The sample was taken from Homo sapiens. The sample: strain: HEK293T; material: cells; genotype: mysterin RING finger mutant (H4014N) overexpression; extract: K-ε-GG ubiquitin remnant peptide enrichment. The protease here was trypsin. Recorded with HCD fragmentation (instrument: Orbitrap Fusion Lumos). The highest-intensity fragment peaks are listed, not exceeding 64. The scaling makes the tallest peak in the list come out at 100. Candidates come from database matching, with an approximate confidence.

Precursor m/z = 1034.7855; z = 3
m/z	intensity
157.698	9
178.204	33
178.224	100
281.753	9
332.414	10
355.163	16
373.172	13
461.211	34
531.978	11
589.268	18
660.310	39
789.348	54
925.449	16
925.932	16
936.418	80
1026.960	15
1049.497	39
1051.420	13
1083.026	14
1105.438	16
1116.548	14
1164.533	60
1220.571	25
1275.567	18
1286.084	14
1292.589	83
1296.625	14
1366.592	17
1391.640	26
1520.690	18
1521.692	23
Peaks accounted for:
m/z 355.163: b4-H2O
m/z 373.172: b4
m/z 461.211: y4
m/z 589.268: y5
m/z 660.310: y6
m/z 789.348: y7
m/z 925.449: y15²⁺
m/z 936.418: y8
m/z 1049.497: y9
m/z 1051.420: b9
m/z 1083.026: y18²⁺
m/z 1164.533: y10
m/z 1275.567: y11-NH3
m/z 1292.589: y11
m/z 1391.640: y12
m/z 1520.690: y13
m/z 1521.692: y13 13C
Likeliest peptide: AATEC(cam)MC(cam)NLAMSK(gg)EVQDLFEAQGNDR 99%
Modified residues: carbamidomethylation on C5, carbamidomethylation on C7 and a diglycine remnant of ubiquitin on K13
Formula: C124H200N38O47S4
Theoretical neutral mass: 3101.3311 Da
Mass error: +1.2 ppm
Backbone bonds with an ion: 14 of 25
Protein match: Protein unc-45 homolog A (UNC45A, Q9H3U1)
Position in protein: 794-819
Neutral mass: 3101.335 Da
Order not fixed by the main ion series: A1-E4, C5-N8, A10-M11, S12-K13, G23-R26